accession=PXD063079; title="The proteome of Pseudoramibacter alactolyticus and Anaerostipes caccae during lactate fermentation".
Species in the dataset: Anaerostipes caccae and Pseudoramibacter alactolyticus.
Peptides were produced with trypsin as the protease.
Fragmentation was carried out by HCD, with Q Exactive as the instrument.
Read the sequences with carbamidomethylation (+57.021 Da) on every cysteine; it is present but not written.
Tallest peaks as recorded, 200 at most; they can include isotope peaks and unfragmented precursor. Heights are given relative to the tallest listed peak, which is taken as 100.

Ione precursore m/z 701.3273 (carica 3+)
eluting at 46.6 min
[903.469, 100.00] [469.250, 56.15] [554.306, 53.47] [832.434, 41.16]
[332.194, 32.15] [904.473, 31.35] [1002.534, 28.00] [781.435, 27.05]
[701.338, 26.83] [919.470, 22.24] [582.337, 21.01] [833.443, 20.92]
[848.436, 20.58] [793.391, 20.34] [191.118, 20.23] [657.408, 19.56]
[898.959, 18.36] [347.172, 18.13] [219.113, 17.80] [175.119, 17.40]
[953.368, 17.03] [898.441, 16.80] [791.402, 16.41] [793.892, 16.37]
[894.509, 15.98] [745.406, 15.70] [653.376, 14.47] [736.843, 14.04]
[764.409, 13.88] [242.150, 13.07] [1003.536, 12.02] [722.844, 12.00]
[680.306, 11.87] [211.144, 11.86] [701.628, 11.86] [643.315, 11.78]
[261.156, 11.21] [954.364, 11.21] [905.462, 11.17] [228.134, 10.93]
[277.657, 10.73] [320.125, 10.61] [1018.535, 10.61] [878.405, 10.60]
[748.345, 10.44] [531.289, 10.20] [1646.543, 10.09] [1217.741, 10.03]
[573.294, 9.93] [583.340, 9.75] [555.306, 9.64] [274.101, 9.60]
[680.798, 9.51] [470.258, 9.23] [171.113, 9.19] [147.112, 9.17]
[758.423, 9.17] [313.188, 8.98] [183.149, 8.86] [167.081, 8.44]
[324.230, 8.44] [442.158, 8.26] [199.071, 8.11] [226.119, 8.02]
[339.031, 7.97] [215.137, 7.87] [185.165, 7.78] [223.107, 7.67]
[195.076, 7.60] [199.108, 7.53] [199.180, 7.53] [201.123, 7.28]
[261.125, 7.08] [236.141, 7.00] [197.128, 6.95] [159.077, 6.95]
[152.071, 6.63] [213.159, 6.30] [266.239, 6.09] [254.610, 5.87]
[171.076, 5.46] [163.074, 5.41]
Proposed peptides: {"FAQM(+15.99)ESADGFVASYIHAGGK": "99%"}
Modified residues: oxidation on M4 | Molecular formula: C93H136N24O30S | Explained intensity: 41% | Bonds covered: 12 of 19 | Protein's organism: Anaerostipes caccae | Neutral mass: 2100.960 Da | Residues whose order the peaks leave open: F1-A2, M4-G9
Peak labels:
y1	147.112
a2	191.118
b2	219.113
y3	261.156
int DGF	320.125
y4	332.194
b3	347.172
y5	469.250
y5 isotope	470.258
y6	582.337
y6 isotope	583.340
y7	745.406
y8	832.434
y8 isotope	833.443
y17(2+)	878.405
y9	903.469
y9 isotope	904.473
b9	953.368
b9 isotope	954.364
y10	1002.534
y10 isotope	1003.536